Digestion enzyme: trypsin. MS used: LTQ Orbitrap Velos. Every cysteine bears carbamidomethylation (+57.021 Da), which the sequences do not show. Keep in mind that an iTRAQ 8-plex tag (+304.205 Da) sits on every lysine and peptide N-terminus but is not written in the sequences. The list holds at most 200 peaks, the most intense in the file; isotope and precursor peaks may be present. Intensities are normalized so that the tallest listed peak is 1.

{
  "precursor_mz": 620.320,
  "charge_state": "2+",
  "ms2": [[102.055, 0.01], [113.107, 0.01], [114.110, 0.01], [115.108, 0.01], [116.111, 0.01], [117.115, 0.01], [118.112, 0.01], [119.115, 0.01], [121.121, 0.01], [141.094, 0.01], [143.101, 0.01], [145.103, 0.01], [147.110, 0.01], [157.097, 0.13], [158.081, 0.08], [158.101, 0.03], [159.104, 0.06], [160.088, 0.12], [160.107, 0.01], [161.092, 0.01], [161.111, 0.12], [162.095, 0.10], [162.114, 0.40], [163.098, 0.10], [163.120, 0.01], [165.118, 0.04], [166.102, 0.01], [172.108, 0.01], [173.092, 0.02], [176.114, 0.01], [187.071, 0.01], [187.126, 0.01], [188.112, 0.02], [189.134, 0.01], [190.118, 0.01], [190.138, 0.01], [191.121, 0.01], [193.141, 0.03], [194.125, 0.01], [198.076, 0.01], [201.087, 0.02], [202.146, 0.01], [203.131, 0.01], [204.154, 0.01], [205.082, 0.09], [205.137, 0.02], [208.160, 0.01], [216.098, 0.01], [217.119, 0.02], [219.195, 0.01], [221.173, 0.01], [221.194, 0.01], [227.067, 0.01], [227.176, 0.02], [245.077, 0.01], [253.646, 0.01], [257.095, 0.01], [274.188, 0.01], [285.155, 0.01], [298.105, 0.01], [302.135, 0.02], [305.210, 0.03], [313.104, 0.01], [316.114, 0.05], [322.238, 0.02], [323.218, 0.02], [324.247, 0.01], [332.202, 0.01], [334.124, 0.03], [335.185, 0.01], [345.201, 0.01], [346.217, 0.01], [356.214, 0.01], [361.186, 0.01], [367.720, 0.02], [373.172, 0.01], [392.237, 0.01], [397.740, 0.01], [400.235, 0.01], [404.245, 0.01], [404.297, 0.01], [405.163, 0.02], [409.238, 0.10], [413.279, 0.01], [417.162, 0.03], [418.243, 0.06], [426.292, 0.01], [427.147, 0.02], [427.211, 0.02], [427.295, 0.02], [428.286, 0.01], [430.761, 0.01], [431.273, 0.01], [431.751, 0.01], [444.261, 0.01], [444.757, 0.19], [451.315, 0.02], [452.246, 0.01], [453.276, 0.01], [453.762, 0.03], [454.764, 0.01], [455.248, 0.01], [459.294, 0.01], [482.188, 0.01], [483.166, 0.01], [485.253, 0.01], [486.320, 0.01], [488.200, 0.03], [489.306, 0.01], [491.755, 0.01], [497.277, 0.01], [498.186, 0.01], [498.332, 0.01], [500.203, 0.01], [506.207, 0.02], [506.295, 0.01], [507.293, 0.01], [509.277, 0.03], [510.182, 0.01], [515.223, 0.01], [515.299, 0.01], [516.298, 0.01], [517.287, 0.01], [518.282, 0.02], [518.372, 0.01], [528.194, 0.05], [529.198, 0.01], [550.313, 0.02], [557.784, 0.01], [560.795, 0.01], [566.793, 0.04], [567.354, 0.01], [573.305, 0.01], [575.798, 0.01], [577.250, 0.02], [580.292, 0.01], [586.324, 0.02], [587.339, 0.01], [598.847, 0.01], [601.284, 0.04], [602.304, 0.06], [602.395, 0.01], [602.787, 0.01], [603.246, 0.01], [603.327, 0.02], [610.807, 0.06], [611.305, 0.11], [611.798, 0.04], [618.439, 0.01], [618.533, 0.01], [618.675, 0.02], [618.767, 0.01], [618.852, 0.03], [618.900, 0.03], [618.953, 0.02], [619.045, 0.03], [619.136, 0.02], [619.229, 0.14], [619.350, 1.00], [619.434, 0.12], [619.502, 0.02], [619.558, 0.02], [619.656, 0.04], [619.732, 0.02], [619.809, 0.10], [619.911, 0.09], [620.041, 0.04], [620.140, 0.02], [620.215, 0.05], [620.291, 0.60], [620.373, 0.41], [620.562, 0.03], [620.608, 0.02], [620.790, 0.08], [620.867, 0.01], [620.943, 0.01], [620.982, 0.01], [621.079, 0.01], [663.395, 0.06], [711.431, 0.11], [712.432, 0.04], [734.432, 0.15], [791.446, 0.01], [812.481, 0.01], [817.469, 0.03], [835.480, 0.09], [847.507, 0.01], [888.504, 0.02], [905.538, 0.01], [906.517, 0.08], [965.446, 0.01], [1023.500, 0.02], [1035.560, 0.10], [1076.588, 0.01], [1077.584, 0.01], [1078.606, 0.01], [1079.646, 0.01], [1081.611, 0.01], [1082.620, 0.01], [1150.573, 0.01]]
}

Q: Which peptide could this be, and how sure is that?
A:
1. SGTIATAEDA [99%]

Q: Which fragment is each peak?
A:
mz,ion
102.06,imm. E
113.11,reporter ion
114.11,reporter ion
115.11,reporter ion
116.11,reporter ion
117.12,reporter ion
118.11,reporter ion
119.12,reporter ion
121.12,reporter ion
187.07,y2-H2O
205.08,y2
302.14,int. TAE
305.21,intact tag
316.11,y3-H2O
334.12,y3
373.17,int. ATAE
405.16,y4
417.16,int. TAED
488.20,y5-H2O
506.21,y5
550.31,b3
577.25,y6
663.40,b4
734.43,b5
817.47,b6-H2O
835.48,b6
888.50,b7-H2O
906.52,b7
1035.56,b8
1150.57,b9

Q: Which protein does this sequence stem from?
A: Tr-type G domain-containing protein (PTTT1_LOCUS10886, A0A8J9X1A3), residues 373 to 382.

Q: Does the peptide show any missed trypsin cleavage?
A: Count: 0.

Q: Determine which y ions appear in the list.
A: y2, y3, y4, y5 and y6.